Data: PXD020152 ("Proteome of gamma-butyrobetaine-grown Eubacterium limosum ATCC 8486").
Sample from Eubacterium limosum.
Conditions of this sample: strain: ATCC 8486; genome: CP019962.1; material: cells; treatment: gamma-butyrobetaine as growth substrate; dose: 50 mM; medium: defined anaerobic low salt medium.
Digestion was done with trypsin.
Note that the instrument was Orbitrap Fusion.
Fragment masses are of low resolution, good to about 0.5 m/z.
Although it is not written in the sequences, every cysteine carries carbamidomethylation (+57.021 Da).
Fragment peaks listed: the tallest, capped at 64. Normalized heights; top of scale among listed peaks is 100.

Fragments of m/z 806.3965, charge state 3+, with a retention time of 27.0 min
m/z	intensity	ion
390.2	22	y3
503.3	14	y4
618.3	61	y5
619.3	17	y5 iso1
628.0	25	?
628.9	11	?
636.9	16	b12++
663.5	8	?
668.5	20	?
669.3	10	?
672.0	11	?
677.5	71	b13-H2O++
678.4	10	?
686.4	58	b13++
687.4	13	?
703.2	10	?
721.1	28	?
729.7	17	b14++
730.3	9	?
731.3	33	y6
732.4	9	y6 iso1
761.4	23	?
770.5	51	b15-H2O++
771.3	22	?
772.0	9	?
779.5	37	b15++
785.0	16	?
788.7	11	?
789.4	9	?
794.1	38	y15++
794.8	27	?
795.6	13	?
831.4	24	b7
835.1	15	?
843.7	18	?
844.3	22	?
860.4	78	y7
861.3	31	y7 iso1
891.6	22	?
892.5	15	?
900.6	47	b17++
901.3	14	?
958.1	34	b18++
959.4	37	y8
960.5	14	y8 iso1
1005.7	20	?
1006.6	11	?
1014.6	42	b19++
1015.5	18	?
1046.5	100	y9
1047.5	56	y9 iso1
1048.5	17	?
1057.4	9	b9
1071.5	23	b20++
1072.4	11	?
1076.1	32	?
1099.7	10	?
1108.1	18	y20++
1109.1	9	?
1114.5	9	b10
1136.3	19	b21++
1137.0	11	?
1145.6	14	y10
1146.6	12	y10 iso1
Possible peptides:
- TTNEEKQPEGGTVSVELDLNEK: 99%
PTMs: none; Calculated monoisotopic mass: 2416.1605 Da; Share of listed intensity explained: 66%; Backbone bonds with an ion: 14 of 21; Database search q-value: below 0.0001; Neutral mass: 2416.168 Da